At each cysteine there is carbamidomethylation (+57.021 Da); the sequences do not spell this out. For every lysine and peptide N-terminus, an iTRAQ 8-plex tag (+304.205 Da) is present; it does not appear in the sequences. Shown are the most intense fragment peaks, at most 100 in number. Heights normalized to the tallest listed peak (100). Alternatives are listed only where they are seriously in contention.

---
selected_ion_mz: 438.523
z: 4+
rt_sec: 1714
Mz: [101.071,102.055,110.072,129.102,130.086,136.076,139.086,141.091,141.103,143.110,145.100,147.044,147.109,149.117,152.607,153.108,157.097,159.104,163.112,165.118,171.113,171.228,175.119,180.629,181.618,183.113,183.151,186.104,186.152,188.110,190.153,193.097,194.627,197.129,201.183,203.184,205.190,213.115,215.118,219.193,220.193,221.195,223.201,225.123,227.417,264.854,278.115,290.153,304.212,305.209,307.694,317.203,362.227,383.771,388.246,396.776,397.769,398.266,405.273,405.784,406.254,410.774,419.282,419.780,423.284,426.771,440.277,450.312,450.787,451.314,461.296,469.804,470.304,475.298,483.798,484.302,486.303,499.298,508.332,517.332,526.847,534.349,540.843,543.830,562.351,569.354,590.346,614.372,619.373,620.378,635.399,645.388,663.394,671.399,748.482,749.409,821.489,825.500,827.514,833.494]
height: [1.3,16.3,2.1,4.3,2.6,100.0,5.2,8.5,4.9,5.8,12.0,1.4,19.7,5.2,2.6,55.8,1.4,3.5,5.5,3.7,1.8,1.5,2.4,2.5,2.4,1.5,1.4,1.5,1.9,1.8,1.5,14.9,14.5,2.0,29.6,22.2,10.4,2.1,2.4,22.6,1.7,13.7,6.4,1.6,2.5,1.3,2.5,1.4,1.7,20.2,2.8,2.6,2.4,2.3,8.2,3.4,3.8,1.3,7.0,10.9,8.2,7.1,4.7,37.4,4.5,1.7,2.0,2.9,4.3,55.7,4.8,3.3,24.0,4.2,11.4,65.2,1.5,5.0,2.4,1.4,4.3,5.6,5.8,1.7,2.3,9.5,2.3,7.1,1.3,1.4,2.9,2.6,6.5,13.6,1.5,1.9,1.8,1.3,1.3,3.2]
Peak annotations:
* 451.314 = y1 +K
* 614.372 = y2 +Y
* 307.694 = y2²⁺
* 671.399 = y3 +G
* 406.254 = b1 +T
* 419.780 = b2²⁺ +K
* 484.302 = b3²⁺ +E
* 540.843 = b4²⁺ +L
* 569.354 = b5²⁺ +G
* 410.774 = b2-H2O²⁺
* 475.298 = b3-H2O²⁺
* 102.055 = imm(E)
* 136.076 = imm(Y)
* 305.209 = cleaved tag
Proposed peptides:
1. TKELGYK (confident, 98%)
Formula: C59[13C]21H135N18[15N]3O21
Theoretical neutral mass: 1750.0757 Da
Intensity explained: 43%
Bond coverage: 6 of 6
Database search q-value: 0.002
Order not shown by the fragments: none

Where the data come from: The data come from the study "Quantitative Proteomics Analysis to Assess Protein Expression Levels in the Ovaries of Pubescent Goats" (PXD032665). Species of origin: Capra hircus. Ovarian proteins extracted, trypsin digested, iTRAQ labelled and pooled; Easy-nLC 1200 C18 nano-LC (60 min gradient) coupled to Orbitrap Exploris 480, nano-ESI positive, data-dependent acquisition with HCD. Experimental condition: strain: Anhui white goat; material: ovary; itraq mix: prepubertal and pubertal ovaries. Protease: trypsin.